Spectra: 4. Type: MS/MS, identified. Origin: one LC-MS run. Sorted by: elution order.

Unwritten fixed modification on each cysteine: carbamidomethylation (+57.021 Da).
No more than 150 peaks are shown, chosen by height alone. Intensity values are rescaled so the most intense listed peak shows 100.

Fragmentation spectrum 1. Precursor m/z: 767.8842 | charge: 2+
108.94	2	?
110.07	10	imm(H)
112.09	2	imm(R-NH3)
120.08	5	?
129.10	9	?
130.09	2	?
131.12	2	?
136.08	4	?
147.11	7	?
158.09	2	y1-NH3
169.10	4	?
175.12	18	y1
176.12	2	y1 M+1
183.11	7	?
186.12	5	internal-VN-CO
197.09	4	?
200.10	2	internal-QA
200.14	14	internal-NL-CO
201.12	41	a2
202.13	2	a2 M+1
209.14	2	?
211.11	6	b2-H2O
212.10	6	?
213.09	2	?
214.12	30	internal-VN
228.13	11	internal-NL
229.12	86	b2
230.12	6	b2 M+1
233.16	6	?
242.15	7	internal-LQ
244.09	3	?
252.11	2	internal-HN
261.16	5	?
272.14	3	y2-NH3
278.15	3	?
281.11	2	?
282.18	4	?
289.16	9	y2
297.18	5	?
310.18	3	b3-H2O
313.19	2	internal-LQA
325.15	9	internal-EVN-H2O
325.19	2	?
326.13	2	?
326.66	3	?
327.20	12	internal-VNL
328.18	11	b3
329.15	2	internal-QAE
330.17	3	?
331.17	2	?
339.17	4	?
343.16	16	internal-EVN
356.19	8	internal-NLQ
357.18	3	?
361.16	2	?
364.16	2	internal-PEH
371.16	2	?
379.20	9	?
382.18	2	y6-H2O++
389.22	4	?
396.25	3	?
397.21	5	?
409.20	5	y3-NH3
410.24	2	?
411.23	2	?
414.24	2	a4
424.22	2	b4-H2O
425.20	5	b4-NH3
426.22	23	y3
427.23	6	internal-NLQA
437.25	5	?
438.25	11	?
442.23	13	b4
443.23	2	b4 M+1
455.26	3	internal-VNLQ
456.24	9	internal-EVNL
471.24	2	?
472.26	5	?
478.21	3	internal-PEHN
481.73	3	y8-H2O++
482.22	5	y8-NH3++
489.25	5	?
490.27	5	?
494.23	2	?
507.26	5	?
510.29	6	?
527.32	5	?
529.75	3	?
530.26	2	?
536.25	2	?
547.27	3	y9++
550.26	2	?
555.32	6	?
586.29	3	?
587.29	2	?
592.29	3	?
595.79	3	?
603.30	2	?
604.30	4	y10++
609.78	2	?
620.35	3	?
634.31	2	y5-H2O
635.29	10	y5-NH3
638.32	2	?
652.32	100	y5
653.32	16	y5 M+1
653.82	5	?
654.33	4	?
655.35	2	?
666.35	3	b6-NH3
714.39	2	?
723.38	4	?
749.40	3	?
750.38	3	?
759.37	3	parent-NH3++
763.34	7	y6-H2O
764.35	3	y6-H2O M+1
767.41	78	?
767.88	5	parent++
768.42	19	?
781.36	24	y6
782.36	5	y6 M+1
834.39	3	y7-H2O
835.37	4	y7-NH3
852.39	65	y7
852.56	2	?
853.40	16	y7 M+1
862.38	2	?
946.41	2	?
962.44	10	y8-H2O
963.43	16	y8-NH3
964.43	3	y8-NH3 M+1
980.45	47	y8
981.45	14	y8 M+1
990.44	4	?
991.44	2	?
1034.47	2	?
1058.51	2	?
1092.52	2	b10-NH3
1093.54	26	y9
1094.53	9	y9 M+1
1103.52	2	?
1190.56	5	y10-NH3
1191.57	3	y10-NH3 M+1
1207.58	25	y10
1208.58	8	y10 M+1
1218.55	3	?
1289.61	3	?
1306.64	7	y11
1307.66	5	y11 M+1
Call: VEVNLQAEPEHNR (confidence 0.99)
Theoretical neutral mass: 1533.7536 Da
Bonds covered: 10 of 12
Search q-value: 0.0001

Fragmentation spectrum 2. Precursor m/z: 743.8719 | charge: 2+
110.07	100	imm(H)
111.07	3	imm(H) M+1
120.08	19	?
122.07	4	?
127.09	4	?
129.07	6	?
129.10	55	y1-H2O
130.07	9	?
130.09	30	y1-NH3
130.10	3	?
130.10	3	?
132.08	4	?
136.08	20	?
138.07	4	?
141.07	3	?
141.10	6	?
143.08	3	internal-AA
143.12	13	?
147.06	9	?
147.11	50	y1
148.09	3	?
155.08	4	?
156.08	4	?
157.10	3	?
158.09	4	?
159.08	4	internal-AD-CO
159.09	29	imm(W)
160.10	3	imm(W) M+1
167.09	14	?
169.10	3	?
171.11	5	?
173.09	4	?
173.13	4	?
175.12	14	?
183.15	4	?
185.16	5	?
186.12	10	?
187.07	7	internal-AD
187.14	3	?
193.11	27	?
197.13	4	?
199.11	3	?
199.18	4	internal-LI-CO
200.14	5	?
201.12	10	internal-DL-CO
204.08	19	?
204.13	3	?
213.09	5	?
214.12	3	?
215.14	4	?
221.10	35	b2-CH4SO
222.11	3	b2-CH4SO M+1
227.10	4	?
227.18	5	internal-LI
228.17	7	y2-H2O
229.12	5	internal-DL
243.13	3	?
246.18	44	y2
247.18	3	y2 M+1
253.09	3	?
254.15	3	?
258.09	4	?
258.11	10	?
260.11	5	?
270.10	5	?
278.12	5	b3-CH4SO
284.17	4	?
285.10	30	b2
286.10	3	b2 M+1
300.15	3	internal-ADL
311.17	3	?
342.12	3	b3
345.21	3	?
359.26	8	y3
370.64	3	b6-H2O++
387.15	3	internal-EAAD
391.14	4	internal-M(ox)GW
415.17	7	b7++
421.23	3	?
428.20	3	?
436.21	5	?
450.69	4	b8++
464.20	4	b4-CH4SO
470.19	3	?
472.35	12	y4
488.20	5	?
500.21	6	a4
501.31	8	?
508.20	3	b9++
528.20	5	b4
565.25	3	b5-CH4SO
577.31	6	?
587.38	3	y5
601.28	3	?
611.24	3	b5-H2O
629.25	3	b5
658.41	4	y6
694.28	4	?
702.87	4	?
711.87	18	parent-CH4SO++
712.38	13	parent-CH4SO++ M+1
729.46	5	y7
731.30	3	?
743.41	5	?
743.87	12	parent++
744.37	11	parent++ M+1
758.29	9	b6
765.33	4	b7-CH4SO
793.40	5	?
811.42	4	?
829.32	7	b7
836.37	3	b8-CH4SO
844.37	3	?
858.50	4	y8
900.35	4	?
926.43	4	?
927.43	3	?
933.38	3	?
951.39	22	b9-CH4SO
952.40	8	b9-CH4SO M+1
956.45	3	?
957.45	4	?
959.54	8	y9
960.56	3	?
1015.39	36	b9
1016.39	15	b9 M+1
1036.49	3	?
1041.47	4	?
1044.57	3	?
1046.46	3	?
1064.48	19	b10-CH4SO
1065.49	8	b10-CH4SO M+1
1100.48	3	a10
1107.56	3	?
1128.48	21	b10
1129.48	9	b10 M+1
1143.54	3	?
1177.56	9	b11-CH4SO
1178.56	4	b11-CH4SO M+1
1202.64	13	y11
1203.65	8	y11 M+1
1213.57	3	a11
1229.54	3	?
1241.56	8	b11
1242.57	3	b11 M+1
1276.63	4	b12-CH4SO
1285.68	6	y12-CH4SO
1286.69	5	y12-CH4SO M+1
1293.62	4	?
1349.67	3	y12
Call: HM(ox)GWTEAADLIVK (confidence 0.99)
Theoretical neutral mass: 1485.7286 Da
Bonds covered: 12 of 12
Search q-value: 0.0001

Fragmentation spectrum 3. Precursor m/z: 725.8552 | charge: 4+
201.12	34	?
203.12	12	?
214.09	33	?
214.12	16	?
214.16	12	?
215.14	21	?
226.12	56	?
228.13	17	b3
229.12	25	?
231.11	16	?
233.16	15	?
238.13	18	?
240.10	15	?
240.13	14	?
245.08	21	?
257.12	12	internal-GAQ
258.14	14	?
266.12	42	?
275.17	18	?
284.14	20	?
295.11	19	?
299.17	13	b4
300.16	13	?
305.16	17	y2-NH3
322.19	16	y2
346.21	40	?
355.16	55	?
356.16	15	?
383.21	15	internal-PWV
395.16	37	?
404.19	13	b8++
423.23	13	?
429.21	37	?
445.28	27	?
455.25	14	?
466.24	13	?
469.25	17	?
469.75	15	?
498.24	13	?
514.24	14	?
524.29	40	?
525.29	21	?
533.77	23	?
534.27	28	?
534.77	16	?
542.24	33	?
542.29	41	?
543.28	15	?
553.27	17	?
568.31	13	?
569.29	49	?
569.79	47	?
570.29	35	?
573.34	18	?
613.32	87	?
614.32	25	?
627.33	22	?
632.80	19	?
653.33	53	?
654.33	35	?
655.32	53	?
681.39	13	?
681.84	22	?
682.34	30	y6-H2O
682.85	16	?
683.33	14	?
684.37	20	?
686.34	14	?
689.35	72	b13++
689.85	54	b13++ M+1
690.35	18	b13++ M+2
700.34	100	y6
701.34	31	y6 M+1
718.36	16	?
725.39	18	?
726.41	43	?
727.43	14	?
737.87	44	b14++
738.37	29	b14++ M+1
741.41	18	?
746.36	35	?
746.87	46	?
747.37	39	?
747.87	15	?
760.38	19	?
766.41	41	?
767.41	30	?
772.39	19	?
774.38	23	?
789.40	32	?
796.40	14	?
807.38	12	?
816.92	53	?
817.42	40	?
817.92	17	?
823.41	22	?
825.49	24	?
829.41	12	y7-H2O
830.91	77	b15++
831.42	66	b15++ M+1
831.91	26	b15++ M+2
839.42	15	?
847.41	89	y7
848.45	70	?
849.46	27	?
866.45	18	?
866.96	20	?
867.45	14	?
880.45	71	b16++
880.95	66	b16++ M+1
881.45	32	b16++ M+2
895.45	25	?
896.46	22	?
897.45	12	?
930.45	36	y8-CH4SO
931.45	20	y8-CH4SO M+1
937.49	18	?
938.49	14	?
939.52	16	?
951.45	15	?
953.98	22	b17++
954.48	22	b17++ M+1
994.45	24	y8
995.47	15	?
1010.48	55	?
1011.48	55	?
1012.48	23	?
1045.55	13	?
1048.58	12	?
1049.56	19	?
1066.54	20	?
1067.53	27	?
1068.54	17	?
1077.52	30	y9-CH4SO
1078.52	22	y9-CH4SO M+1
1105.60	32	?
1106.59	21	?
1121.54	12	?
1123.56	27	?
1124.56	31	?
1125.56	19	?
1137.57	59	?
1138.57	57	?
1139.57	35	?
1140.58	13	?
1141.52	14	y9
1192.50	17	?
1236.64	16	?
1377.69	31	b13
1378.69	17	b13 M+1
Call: LGGAQQHDSVRLDPWVFM(ox)FSAGYRF (confidence 0.99)
Theoretical neutral mass: 2899.3864 Da
Bonds covered: 11 of 24
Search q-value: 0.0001

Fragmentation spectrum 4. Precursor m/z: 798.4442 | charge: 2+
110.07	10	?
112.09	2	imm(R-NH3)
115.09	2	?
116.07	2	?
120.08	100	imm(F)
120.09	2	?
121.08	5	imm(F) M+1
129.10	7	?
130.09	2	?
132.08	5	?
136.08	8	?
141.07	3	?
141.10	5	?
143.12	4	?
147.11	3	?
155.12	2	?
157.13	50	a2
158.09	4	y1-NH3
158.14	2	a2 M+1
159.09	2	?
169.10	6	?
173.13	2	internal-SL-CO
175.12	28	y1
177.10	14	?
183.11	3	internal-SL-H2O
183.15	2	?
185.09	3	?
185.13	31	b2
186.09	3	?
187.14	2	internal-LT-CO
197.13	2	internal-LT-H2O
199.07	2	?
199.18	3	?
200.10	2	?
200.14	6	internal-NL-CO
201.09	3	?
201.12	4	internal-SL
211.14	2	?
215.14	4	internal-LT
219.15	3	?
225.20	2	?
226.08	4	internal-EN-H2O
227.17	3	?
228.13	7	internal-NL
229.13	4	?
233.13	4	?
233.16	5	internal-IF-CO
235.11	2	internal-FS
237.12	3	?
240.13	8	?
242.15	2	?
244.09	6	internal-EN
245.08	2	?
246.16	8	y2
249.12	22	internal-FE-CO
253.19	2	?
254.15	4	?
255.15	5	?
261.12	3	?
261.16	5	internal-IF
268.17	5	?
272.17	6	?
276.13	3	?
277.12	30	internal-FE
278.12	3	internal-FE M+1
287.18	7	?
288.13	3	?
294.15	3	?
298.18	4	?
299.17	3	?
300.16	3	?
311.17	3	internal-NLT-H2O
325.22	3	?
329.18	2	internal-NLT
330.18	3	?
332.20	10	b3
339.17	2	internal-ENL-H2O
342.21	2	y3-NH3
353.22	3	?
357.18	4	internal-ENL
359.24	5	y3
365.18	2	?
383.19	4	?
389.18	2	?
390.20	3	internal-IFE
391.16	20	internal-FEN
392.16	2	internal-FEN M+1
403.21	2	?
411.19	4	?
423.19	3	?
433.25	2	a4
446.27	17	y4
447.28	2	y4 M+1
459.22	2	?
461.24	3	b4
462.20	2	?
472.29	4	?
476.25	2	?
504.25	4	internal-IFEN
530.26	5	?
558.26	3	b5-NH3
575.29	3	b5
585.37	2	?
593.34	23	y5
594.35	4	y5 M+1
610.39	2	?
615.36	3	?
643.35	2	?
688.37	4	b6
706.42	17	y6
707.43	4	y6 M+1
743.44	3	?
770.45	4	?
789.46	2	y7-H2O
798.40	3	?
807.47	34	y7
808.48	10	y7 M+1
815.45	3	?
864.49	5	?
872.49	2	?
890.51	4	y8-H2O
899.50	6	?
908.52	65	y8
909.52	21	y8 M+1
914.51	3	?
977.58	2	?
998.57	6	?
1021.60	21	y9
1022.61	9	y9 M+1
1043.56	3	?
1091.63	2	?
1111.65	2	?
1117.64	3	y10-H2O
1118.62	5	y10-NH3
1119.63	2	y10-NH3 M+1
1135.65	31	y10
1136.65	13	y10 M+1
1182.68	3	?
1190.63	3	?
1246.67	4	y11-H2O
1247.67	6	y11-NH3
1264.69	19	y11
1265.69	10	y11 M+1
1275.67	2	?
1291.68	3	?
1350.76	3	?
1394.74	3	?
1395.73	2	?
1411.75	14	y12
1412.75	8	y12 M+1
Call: AIFENLTTLFSLAR (confidence 0.99)
Theoretical neutral mass: 1594.8719 Da
Bonds covered: 12 of 13
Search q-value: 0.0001

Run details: The sample originates from Escherichia coli. The proteins underwent trypsin digestion. Instrument: Q Exactive, HCD.